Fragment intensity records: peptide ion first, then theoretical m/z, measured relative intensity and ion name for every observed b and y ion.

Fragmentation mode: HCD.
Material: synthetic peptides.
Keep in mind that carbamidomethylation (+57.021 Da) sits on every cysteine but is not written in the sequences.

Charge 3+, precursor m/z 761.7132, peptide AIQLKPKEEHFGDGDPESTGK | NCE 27
x 147.11, int 0.087, label y1
x 185.13, int 0.130, label b2
x 204.13, int 0.130, label y2
x 305.18, int 0.087, label y3
x 313.19, int 0.609, label b3
x 392.21, int 0.174, label y4
x 426.27, int 0.217, label b4
x 587.83, int 0.304, label b10++
x 618.31, int 1.000, label y6
x 623.77, int 0.174, label y12++
x 661.37, int 0.217, label b11++
x 688.29, int 0.087, label y13++
x 733.34, int 0.043, label y7
x 747.39, int 0.174, label b13++
x 752.81, int 0.087, label y14++
x 775.90, int 0.043, label b14++
x 790.36, int 0.174, label y8
x 833.42, int 0.696, label b15++
x 865.39, int 0.870, label y16++
x 905.38, int 0.087, label y9
x 908.56, int 0.043, label b8
x 929.43, int 0.304, label y17++
x 946.46, int 0.130, label b17++
x 962.41, int 0.435, label y10
x 985.98, int 0.217, label y18++
x 1037.60, int 0.087, label b9
x 1050.01, int 0.130, label y19++
x 1069.01, int 0.087, label b20++
x 1109.47, int 0.304, label y11

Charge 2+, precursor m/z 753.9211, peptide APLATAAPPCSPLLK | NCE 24
x 147.11, int 0.020, label y1
x 169.10, int 0.050, label b2
x 260.20, int 0.010, label y2
x 282.18, int 0.110, label b3
x 353.22, int 0.120, label b4
x 454.27, int 0.100, label b5
x 456.25, int 0.020, label y8++
x 470.33, int 0.020, label y4
x 525.30, int 0.190, label b6
x 557.37, int 0.010, label y5
x 596.34, int 0.380, label b7
x 693.39, int 0.020, label b8
x 718.40, int 0.030, label y14++
x 814.45, int 0.040, label y7
x 911.50, int 1.000, label y8
x 982.54, int 0.260, label y9
x 1037.51, int 0.020, label b11
x 1053.58, int 0.170, label y10
x 1154.62, int 0.160, label y11
x 1225.66, int 0.070, label y12
x 1247.65, int 0.010, label b13
x 1338.74, int 0.030, label y13
x 1360.73, int 0.010, label b14

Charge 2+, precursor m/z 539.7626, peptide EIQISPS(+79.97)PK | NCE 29
x 147.11, int 0.360, label y1
x 243.13, int 0.090, label b2
x 244.17, int 0.390, label y2
x 371.19, int 0.210, label b3
x 411.16, int 0.100, label y3
x 508.22, int 0.350, label y4
x 595.25, int 1.000, label y5
x 708.33, int 0.500, label y6
x 836.39, int 0.090, label y7

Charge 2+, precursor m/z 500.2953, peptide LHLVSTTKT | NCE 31
x 120.07, int 0.050, label y1
x 248.16, int 0.190, label y2
x 251.15, int 1.000, label b2
x 349.21, int 0.070, label y3
x 364.23, int 0.500, label b3
x 443.75, int 0.400, label y8++
x 450.26, int 0.070, label y4
x 463.30, int 0.100, label b4
x 537.29, int 0.150, label y5
x 636.36, int 0.230, label y6
x 749.44, int 0.520, label y7
x 752.43, int 0.050, label b7

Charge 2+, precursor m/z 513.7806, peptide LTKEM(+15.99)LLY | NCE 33
x 182.08, int 0.990, label y1
x 215.14, int 0.140, label b2
x 295.17, int 0.200, label y2
x 310.16, int 0.140, label b5++
x 366.70, int 0.140, label b6++
x 472.28, int 0.080, label b4
x 619.31, int 0.550, label b5
x 732.40, int 1.000, label b6
x 812.42, int 0.160, label y6
x 845.48, int 0.140, label b7
x 913.47, int 0.150, label y7

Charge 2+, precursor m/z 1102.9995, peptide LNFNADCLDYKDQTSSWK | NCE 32
x 147.11, int 0.180, label y1
x 228.13, int 1.000, label b2
x 333.19, int 0.320, label y2
x 375.20, int 0.230, label b3
x 420.22, int 0.260, label y3
x 489.25, int 0.130, label b4
x 507.26, int 0.240, label y4
x 560.28, int 0.170, label b5
x 608.30, int 0.280, label y5
x 675.31, int 0.130, label b6
x 736.36, int 0.320, label y6
x 765.85, int 0.150, label y12++
x 823.36, int 0.120, label y13++
x 835.34, int 0.050, label b7
x 851.39, int 0.530, label y7
x 858.88, int 0.120, label y14++
x 915.90, int 0.170, label y15++
x 979.48, int 0.350, label y8
x 989.44, int 0.260, label y16++
x 1046.46, int 0.150, label y17++
x 1063.45, int 0.080, label b9
x 1142.55, int 0.470, label y9
x 1257.57, int 0.510, label y10
x 1370.66, int 0.120, label y11
x 1530.69, int 0.230, label y12
x 1645.72, int 0.270, label y13
x 1716.75, int 0.140, label y14
x 1830.80, int 0.110, label y15

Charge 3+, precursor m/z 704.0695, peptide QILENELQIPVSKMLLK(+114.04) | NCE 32
x 242.15, int 0.110, label b2
x 261.16, int 0.070, label y1
x 355.23, int 0.050, label b3
x 484.28, int 0.050, label b4
x 515.31, int 0.460, label y8++
x 727.36, int 0.230, label b6
x 833.49, int 0.170, label y6
x 840.45, int 0.110, label b7
x 932.56, int 0.110, label y7
x 968.50, int 0.100, label b8
x 1029.61, int 1.000, label y8
x 1142.70, int 0.090, label y9

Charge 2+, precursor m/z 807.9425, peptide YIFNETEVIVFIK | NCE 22
x 147.11, int 0.100, label y1
x 260.20, int 0.100, label y2
x 277.15, int 0.650, label b2
x 407.27, int 0.310, label y3
x 424.22, int 0.130, label b3
x 506.33, int 0.250, label y4
x 538.27, int 0.070, label b4
x 596.33, int 0.030, label y10++
x 619.42, int 0.130, label y5
x 667.31, int 0.150, label b5
x 669.87, int 0.600, label y11++
x 718.49, int 0.120, label y6
x 726.41, int 0.080, label y12++
x 768.36, int 0.040, label b6
x 847.53, int 0.150, label y7
x 897.40, int 0.040, label b7
x 948.58, int 0.460, label y8
x 996.47, int 0.070, label b8
x 1077.62, int 0.240, label y9
x 1109.55, int 0.090, label b9
x 1191.66, int 0.440, label y10
x 1208.62, int 0.090, label b10
x 1338.73, int 1.000, label y11
x 1355.69, int 0.040, label b11
x 1451.81, int 0.020, label y12